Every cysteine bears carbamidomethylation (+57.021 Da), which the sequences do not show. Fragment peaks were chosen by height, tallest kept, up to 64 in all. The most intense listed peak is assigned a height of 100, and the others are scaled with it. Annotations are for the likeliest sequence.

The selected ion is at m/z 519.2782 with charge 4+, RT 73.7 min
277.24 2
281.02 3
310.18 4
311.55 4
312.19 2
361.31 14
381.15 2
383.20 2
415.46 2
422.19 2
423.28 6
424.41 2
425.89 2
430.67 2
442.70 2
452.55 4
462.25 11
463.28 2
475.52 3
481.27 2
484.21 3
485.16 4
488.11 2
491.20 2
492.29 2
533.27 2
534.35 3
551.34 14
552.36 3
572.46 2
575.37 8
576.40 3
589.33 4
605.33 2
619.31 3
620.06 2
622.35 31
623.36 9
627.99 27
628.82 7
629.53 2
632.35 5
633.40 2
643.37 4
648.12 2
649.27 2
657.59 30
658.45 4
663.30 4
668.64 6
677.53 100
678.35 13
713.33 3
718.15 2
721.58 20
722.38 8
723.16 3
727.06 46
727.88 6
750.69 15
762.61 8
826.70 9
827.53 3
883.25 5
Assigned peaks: 310.18 -> y2 +YK, 423.28 -> y3 +I, 551.34 -> y4 +Q, 622.35 -> y5 +A, 721.58 -> y6 +V, 361.31 -> y6(2+), 657.59 -> y12(2+), 750.69 -> y14(2+) +GE, 462.25 -> b4, 575.37 -> b5 +I, 632.35 -> b6 +G, 627.99 -> b12(2+), 677.53 -> b13(2+) +V, 727.06 -> b14(2+) +V, 762.61 -> b15(2+) +A, 826.70 -> b16(2+) +Q, 534.35 -> y4-NH3, 424.41 -> y3 isotope, 463.28 -> b4 isotope, 552.36 -> y4 isotope, 576.40 -> b5 isotope, 623.36 -> y5 isotope, 633.40 -> b6 isotope, 722.38 -> y6 isotope
Ranking:
1. KFADIGEGLHEGVVAQIYK (very strong)
Mods: none
Elemental formula: C95H148N24O28
Share of listed intensity explained: 75%
Cleavages seen: 10 of 18
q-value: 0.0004
Specificity: one end was not made by the enzyme

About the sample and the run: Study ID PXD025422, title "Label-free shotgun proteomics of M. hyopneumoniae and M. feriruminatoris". Species in the dataset: Mesomycoplasma hyopneumoniae 232 and Mycoplasma feriruminatoris. The digest was prepared with trypsin. How were the spectra acquired? On LTQ Orbitrap Velos, using CID. Low-resolution MS/MS; allow 0.5 m/z on fragment masses.